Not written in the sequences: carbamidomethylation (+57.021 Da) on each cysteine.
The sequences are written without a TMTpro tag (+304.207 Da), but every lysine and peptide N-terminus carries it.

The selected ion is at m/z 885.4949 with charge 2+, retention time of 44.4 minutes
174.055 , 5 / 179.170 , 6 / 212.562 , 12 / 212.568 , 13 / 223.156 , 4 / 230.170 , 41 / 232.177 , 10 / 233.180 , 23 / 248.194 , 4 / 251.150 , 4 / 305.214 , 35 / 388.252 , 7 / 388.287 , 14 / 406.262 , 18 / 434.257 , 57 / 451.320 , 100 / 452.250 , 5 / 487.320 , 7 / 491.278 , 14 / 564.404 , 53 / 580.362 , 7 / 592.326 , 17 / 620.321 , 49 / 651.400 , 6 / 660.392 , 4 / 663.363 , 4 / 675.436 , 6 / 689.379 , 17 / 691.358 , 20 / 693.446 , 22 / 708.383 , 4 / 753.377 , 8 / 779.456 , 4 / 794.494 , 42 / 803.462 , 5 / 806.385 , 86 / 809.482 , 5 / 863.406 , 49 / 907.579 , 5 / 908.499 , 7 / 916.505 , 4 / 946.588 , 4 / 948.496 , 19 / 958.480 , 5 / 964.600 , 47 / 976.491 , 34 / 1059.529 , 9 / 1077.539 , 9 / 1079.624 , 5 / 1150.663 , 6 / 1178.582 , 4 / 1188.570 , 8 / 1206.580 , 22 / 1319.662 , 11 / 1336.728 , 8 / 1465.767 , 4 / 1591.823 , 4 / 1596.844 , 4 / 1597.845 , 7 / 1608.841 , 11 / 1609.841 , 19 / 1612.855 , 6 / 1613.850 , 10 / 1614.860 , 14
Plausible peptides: {"EGEADGITELK": "confident"}
Molecular formula: C64[13C]14H130N14[15N]4O27 | Explained intensity: 71% | Cleavages seen: 10 of 10 | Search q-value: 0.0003 | Neutral mass: 1768.975 Da | Residues the ladder does not order: none
Annotation: tag ion 305.21, a1 406.26, b1 434.26, y1 451.32, b2 491.28, y2 564.40, a3 592.33, b3 620.32, a4 663.36, y3-H2O 675.44, b4 691.36, y3 693.45, y4 794.49, b5 806.39, b6 863.41, y5 907.58, y6-H2O 946.59, a7 948.50, b7-H2O 958.48, y6 964.60, b7 976.49, b8-H2O 1059.53, b8 1077.54, y7 1079.62, y8 1150.66, a9 1178.58, b9-H2O 1188.57, b9 1206.58, b10 1319.66, y10 1336.73

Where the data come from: Species sampled: Rattus norvegicus. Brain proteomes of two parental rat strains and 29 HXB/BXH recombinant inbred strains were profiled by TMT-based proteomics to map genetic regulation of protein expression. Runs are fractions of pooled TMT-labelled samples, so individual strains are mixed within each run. Experimental condition: material: whole brain. Digestion: trypsin. Acquisition: HCD on Orbitrap Fusion.